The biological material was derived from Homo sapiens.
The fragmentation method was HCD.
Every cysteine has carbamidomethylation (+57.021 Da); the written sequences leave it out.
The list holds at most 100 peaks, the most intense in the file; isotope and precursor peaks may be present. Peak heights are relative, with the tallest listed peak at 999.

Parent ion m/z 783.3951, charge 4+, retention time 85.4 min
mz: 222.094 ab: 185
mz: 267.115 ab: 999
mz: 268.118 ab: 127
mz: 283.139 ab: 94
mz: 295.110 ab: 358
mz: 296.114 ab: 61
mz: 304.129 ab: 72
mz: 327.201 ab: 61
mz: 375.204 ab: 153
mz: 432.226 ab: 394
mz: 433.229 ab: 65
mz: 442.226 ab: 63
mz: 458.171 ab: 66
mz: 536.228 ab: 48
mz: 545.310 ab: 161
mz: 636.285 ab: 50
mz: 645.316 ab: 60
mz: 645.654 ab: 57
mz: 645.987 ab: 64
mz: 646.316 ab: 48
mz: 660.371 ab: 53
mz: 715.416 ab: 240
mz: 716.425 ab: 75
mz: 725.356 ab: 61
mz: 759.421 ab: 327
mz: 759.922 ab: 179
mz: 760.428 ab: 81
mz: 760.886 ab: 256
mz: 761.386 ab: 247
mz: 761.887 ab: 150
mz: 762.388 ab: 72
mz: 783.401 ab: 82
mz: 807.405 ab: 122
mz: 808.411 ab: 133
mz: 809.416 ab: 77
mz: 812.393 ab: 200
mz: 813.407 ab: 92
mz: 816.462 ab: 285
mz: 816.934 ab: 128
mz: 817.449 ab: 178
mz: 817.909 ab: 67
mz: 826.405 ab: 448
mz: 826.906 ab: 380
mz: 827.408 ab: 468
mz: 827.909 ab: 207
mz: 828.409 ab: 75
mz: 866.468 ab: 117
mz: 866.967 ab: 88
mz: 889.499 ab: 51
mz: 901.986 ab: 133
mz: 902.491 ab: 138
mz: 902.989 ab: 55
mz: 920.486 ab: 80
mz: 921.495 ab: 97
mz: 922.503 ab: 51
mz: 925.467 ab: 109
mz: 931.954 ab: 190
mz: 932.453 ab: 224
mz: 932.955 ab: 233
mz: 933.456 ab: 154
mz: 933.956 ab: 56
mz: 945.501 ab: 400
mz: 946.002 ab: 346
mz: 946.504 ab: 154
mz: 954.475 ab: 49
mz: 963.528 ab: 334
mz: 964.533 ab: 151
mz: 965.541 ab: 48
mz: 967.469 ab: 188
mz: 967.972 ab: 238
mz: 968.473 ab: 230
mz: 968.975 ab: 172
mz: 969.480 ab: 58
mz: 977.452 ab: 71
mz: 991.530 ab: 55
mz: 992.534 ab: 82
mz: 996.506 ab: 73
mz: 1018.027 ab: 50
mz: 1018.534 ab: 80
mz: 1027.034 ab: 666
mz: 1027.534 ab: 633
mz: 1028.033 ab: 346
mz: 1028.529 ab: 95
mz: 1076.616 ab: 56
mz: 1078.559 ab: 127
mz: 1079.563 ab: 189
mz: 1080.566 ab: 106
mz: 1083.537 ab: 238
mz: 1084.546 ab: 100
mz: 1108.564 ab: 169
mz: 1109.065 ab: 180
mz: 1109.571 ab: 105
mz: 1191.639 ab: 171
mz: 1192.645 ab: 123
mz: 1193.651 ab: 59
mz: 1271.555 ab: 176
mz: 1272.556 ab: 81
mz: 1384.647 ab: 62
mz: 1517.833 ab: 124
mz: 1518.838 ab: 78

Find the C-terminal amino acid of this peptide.
K (lysine).

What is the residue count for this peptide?
Number of residues: 28.

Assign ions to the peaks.
375.204 y(3) +PMK, 432.226 y(4) +G, 545.310 y(5) +I, 715.416 y(7) +GL, 816.462 y(8) +T, 963.528 y(9) +F, 1076.616 y(10) +I, 1191.639 y(11) +D, 660.371 y(12)^2 +K, 1517.833 y(14) +PT, 759.421 y(14)^2, 816.934 y(15)^2 +D, 866.468 y(16)^2 +V, 901.986 y(17)^2 +A, 945.501 y(18)^2 +S, 1027.034 y(19)^2 +Y, 1108.564 y(20)^2 +Y, 1018.027 y(19)-H2O^2, 327.201 internal PTK, 442.226 internal DPTK, 458.171 internal MYY, 433.229 y(4) iso1, 716.425 y(7) iso1, 759.922 y(14)^2 iso1, 760.428 y(14)^2 iso2, 866.967 y(16)^2 iso1, 902.491 y(17)^2 iso1, 902.989 y(17)^2 iso2, 946.002 y(18)^2 iso1, 946.504 y(18)^2 iso2, 964.533 y(9) iso1, 965.541 y(9) iso2, 1018.534 y(19)-H2O^2 iso1, 1027.534 y(19)^2 iso1, 1028.033 y(19)^2 iso2, 1028.529 y(19)^2 iso3, 1109.065 y(20)^2 iso1, 1109.571 y(20)^2 iso2, 1192.645 y(11) iso1, 1193.651 y(11) iso2, 1518.838 y(14) iso1

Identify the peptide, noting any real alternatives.
1) DPVCLAKMYYSAVDPTKDIFTGLIGPMK, probability 0.99

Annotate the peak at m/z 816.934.
That's y(15)^2 at m/z 816.934, in other words the last 15 residues (DPTKDIFTGLIGPMK), charge 2+.

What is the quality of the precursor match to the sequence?
Against the calculated m/z of 783.3970, the error is -2.4 ppm.

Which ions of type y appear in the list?
y3, y4, y5, y7, y8, y9, y10, y11, y12, y14, y15, y16, y17, y18, y19 and y20.